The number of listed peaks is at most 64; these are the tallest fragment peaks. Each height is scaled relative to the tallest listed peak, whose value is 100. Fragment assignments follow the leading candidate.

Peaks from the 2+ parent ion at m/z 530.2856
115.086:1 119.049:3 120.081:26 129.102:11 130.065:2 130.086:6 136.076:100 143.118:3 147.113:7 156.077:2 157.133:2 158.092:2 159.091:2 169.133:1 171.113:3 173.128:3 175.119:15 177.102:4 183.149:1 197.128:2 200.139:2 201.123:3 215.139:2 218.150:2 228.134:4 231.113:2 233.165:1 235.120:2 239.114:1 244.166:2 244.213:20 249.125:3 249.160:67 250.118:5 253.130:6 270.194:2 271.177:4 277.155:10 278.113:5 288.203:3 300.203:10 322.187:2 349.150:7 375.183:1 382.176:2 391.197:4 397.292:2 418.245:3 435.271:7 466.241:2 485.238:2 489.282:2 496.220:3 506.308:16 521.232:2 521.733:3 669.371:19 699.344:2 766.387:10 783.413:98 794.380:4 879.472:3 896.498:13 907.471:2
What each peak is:
mz,ion
175.119,y1
288.203,y2
435.271,y3
506.308,y4
669.371,y5
783.413,y6
896.498,y7
277.155,b2
391.197,b3
158.092,y1-NH3
270.194,y2-H2O
271.177,y2-NH3
418.245,y3-NH3
489.282,y4-NH3
766.387,y6-NH3
879.472,y7-NH3
249.160,a2
200.139,internal-IN-CO
228.134,internal-IN
250.118,internal-NY-CO
278.113,internal-NY
349.150,internal-NYA
382.176,internal-YAF
496.220,internal-NYAF
120.081,imm. F
136.076,imm. Y
Proposed sequence: YINYAFIR
Confidence: 99%
Lower-ranked matches: none
Modifications: none | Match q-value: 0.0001 | From protein: Ral GTPase-activating protein subunit alpha/beta N-terminal domain-containing protein (EHI_140360, C4M484) | Neutral mass: 1058.557 Da | Residues the ladder does not order: none

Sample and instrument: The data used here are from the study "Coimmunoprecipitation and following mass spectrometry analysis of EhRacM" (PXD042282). This one is from Entamoeba histolytica HM-1:IMSS. Sample conditions: strain: HM-1:IMSS; material: trophozoites; genotype: empty vector (pEhEx-HA mock); treatment: DSP crosslinking; medium: BIS medium; extract: anti-HA co-immunoprecipitation eluate. Digested with trypsin. Spectrometer: Orbitrap Fusion Lumos.